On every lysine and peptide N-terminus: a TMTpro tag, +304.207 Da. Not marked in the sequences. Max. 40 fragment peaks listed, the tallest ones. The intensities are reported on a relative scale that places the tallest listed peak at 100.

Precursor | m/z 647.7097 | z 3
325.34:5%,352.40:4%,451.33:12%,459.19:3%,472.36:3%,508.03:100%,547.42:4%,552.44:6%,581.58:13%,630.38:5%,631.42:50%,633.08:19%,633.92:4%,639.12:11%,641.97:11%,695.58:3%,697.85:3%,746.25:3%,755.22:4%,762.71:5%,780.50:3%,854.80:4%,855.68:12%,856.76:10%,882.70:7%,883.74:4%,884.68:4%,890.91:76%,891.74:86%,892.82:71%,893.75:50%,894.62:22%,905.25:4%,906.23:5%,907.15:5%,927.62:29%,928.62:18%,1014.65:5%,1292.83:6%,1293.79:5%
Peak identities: b6++ at 508.03, y3-H2O at 631.42, y5 at 927.62, y5 isotope at 928.62, b7++ at 581.58, y1 at 451.33, parent-H2O+++ at 641.97, b8 at 1292.83, y2 at 552.44, b6 at 1014.65, b8 isotope at 1293.79, y3++ at 325.34, b2 at 547.42, b3++ at 352.40, y4 at 780.50, b9++ at 695.58, y9++ at 697.85, b10++ at 746.25
Match: IERPVDFMPTK 0.99
Mods: only the fixed ones | Backbone bonds with an ion: 7 of 10 | Protein: Acetyl-CoA carboxylase, isoform A (Acc, A1Z784) | Protein positions: 2050-2060 | Measured neutral mass: 1940.107 Da

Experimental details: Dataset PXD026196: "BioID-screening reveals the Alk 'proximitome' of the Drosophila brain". The analysed material came from Drosophila melanogaster. The study maps proteins in proximity to the receptor tyrosine kinase Alk in the Drosophila larval brain by in vivo proximity labelling with BirA*, TurboID and miniTurbo fused to endogenous Alk via CRISPR/Cas9 knock-in. Biotinylated proteins were enriched on streptavidin and quantified by multiplexed TMTpro LC-MS/MS against control brains. Proteins were subjected to digestion with trypsin. Recorded with CID fragmentation (instrument: Orbitrap Fusion Lumos). Expect fragment mass errors of up to 0.5 m/z.